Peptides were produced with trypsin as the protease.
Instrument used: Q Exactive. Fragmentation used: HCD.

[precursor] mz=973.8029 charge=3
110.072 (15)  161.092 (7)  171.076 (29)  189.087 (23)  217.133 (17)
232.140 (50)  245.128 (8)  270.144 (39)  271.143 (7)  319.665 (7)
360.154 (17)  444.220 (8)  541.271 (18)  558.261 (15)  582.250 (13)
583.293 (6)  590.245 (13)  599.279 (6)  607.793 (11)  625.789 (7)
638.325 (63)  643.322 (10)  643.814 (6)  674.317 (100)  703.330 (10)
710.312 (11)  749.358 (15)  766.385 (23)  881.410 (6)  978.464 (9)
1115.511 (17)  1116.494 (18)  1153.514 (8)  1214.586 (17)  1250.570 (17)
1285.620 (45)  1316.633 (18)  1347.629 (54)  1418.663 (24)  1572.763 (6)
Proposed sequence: STVPFDTEIFQHVAPPGSQDQPPPDGR
Posterior probability: 90%
PTMs: none
Share of listed intensity explained: 79%
Measured neutral mass: 2918.387 Da
Ions assigned:
* 110.072 = imm. H
* 161.092 = a2
* 171.076 = b2-18
* 189.087 = b2
* 217.133 = int. PF-28
* 232.140 = y2
* 245.128 = int. PF
* 270.144 = b3-18
* 271.143 = y5(2+)
* 319.665 = y6(2+)
* 360.154 = int. PFD
* 444.220 = y4
* 541.271 = y5
* 582.250 = int. PPGSQD
* 590.245 = int. PFDTE
* 625.789 = y12(2+)
* 638.325 = y6
* 674.317 = y13(2+)
* 703.330 = int. PFDTEI
* 749.358 = y7-17
* 766.385 = y7
* 881.410 = y8
* 1153.514 = y11
* 1250.570 = y12
* 1316.633 = y24(2+)
* 1347.629 = y13
* 1418.663 = y14
* 1572.763 = b14